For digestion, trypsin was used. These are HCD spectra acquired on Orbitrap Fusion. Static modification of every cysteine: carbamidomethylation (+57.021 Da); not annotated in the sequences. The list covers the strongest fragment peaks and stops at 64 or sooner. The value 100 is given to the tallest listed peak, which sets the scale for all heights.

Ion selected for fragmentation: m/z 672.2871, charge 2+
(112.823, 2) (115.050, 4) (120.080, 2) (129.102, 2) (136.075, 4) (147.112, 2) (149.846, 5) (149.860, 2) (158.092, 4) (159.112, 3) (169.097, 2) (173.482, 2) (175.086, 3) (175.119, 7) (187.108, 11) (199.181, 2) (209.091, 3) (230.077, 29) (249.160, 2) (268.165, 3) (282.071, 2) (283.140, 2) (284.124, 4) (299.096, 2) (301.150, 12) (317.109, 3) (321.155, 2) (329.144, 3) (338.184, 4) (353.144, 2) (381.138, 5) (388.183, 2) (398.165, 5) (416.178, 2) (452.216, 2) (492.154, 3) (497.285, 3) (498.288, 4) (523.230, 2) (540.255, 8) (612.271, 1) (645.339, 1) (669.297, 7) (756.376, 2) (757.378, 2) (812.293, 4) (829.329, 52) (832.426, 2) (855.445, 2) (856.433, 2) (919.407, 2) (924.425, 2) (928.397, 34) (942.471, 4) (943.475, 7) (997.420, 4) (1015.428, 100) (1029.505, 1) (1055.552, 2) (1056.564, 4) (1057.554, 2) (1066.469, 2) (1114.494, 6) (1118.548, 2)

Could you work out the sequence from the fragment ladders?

The neutral mass is 1342.560 Da for the 2+ precursor at m/z 672.2871.

y series read C-terminus first; origin at water plus a proton (19.018):
y1 175.119: +156.101 = R
y2 338.184: +163.065 = Y
y? 540.255: +202.071 = a gap that fits A + M, or D + S (order open)
y? 669.297: +129.042 = E
y? 829.329: +160.032 = C(+57.02)
y? 928.397: +99.068 = V
y? 1015.428: +87.031 = S
y? 1114.494: +99.066 = V
Step from the final y ion to the whole peptide (MH+): 229.07 = a gap that fits D + N (order open)

b series from the N-terminal end, starting value H+ (1.007):
b? 115.050: +114.043 = perhaps N, or G + G
b? 230.077: +115.027 = D
b? 329.144: +99.067 = V
b? 416.178: +87.034 = S

Together the steps give [114.043]DVSVCE[202.071]YR, with each open stretch written as its mass.

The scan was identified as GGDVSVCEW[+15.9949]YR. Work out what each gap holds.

GG accounts for the 114.043 gap (calc. 114.043).
W[+15.9949] accounts for the 202.071 gap (calc. 202.074).
Whole peptide: calculated 1342.561 Da, measured 1342.560.

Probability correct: 0.90
Peak identities: 115.05 [b2] | 136.08 [imm. Y] | 158.09 [y1-NH3] | 159.11 [int(VS-CO)] | 169.10 [int(VS-H2O)] | 175.12 [y1] | 187.11 [int(VS)] | 230.08 [b3] | 301.15 [a4] | 321.16 [y2-NH3] | 329.14 [b4] | 338.18 [y2] | 388.18 [a5] | 398.17 [b5-H2O] | 416.18 [b5] | 492.15 [int(CEW[+15.9949])] | 523.23 [y3-NH3] | 540.26 [y3] | 669.30 [y4] | 829.33 [y5] | 928.40 [y6] | 997.42 [y7-H2O] | 1015.43 [y7] | 1114.49 [y8]